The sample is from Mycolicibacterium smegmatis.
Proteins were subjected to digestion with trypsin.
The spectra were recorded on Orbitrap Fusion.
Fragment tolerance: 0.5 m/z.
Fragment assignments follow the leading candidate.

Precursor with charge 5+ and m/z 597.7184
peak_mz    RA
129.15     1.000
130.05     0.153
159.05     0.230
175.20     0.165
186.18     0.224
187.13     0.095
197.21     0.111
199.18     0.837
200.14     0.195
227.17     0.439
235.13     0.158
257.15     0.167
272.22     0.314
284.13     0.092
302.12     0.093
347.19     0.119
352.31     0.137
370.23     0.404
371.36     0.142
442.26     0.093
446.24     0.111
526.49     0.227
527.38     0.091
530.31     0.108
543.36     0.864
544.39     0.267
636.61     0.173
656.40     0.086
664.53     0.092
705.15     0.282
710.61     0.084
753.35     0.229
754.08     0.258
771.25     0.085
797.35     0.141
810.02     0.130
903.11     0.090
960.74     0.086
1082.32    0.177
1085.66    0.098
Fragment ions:
m/z 159.05: Imm-W
m/z 175.20: y1+
m/z 199.18: a2+
m/z 227.17: b2+
m/z 272.22: y5++
m/z 347.19: y3+
m/z 446.24: y4+
m/z 543.36: y5+
m/z 544.39: y5+ iso1
m/z 636.61: y11++
m/z 705.15: y12++
m/z 753.35: y13++
m/z 797.35: y21+++
m/z 810.02: y14++
m/z 903.11: y16++
m/z 960.74: y17++
m/z 1082.32: y19++
m/z 1085.66: y10+
Plausible peptides:
1) LLAGKLPEGWDADLPHWDLDAKPVATR: 0.99
Molecular formula: C137H210N36O39
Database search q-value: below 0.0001
Species: Mycolicibacterium smegmatis
Precursor neutral mass: 2983.556 Da